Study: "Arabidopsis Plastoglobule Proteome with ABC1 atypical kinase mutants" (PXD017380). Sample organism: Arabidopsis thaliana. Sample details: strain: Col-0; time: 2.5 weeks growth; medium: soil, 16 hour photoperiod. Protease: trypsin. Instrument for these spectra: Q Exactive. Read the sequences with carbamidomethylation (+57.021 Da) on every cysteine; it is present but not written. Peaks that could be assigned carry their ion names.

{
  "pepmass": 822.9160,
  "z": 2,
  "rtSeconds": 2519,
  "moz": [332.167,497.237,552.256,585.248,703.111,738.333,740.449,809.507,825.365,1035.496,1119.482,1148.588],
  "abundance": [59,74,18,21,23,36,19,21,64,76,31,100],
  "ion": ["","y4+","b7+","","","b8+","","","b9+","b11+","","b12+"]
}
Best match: SGGHGVGWSPIIPYAF (confidence 90%)
PTMs: none; Formula: C79H109N19O20; Precursor error: +4.8 ppm; Backbone bonds with an ion: 5 of 15; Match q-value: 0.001; Precursor neutral mass: 1643.817 Da; Specificity: one end was not made by the enzyme